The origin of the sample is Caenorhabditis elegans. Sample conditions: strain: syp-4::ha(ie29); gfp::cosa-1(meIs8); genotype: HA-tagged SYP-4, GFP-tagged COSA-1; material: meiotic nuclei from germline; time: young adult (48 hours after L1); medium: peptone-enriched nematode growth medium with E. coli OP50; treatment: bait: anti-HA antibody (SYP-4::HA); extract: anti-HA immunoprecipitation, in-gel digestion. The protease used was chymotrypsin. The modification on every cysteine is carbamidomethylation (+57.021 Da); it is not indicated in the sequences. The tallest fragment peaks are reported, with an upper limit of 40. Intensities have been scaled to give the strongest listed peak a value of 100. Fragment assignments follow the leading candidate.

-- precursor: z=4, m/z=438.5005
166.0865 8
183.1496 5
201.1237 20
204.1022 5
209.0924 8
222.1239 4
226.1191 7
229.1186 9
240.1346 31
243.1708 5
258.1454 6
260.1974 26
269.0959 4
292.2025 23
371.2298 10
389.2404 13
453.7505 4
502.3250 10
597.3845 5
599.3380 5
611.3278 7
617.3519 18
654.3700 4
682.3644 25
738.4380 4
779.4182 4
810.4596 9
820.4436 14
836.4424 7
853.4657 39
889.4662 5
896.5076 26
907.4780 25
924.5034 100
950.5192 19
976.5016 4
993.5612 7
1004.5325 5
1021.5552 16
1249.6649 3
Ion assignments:
260.1974 → y2 +KL
389.2404 → y3 +E
502.3250 → y4 +L
617.3519 → y5 +D
738.4380 → b6
853.4657 → b7 +D
924.5034 → b8 +A
1021.5552 → b9 +P
1249.6649 → b11 +ID
243.1708 → y2-NH3
371.2298 → y3-H2O
599.3380 → y5-H2O
682.3644 → y12-NH3^2
226.1191 → b2-NH3
836.4424 → b7-NH3
907.4780 → b8-NH3
453.7505 → b8-H2O^2
1004.5325 → b9-NH3
896.5076 → a8
993.5612 → a9
201.1237 → internal ID-CO
229.1186 → internal ID
240.1346 → internal EK-H2O
258.1454 → internal EK
Call: NKKRPNDAPIDLEKL (confidence 0.99)
Error: -0.5 ppm | Bonds covered: 8 of 14 | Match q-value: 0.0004 | Precursor neutral mass: 1749.973 Da | Order not shown by the fragments: N1-N6, K14-L15